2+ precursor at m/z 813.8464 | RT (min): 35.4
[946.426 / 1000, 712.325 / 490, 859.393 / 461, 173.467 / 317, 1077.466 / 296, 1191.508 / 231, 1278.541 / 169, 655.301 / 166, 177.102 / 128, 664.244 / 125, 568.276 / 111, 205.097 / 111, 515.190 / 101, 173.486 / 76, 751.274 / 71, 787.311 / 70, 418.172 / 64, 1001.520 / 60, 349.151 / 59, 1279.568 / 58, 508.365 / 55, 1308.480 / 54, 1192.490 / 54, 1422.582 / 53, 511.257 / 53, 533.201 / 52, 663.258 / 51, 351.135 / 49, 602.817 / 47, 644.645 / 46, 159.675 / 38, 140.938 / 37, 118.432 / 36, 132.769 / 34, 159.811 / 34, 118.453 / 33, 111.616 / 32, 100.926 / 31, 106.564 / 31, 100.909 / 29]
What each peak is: 568.276 = y5+, 655.301 = y6+ +S, 712.325 = y7+ +G, 859.393 = y8+ +F, 946.426 = y9+ +S, 1077.466 = y10+ +M, 1191.508 = y11+ +N, 1278.541 = y12+ +S, 1422.582 = y14+ +GS, 205.097 = b2+ +GF, 349.151 = b4+ +GS, 418.172 = b5-H2O+, 533.201 = b6-NH3+, 663.258 = b7-H2O+, 664.244 = b7-NH3+, 751.274 = b8-NH3+, 177.102 = a2+
Peptide: GFGSSNMSFGSGSNYK
Reliability: 0.99
Mods: none; Formula: C69H99N19O25S; Calculated mass: 1625.6780 Da; Precursor mass error: +0.1 ppm; Intensity explained: 73%; Bonds covered: 9 of 15; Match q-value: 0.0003; Source protein: Translation initiation factor eIF4G (tif471, B6JZC5); Observed mass: 1625.678 Da

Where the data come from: Sample species: Schizosaccharomyces japonicus. Conditions of this sample: material: vegetative cells; genotype: Pab2-TurboID fusion; treatment: bait: Pab2-TurboID proximity labeling; extract: streptavidin enrichment of biotinylated proteins. The digesting enzyme was trypsin. Instrument: Orbitrap Fusion (fragmentation by HCD).